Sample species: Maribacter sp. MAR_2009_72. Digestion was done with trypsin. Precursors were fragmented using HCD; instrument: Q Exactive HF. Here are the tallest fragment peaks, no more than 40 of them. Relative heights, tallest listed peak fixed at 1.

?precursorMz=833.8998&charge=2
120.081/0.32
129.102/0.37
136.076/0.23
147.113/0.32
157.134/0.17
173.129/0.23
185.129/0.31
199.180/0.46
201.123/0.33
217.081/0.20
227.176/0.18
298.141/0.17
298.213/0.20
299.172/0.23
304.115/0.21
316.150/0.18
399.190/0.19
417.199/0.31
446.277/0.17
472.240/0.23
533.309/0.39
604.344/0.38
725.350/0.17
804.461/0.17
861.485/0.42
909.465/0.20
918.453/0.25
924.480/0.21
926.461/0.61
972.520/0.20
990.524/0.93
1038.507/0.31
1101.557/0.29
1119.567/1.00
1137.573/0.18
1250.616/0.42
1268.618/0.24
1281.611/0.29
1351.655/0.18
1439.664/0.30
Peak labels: [(147.113, "y1 +K"), (446.277, "y3 +WL"), (533.309, "y4 +S"), (604.344, "y5 +A"), (804.461, "y7 +TV"), (861.485, "y8 +G"), (990.524, "y9 +E"), (1119.567, "y10 +E"), (1250.616, "y11 +M"), (1351.655, "y12 +T"), (201.123, "b2 +LS"), (316.150, "b3 +D"), (417.199, "b4 +T"), (129.102, "y1-H2O"), (972.520, "y9-H2O"), (1101.557, "y10-H2O"), (298.141, "b3-H2O"), (399.190, "b4-H2O"), (173.129, "a2"), (217.081, "DT internal"), (304.115, "SDT internal")]
Likeliest peptide: LSDTMEEGTVASWLK
Probability correct: 99%
Theoretical neutral mass: 1665.7920 Da
Cleavages seen: 11 of 14
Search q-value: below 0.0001
Precursor neutral mass: 1665.785 Da
Order not fixed by the main ion series: L1-S2, T9-V10, W13-L14
Apparently also in the isolation window: GDVDGSVEALTDSFQK (2+, m/z 834.39): y6 725.350, y8 909.465, y9 1038.507, y10 1137.573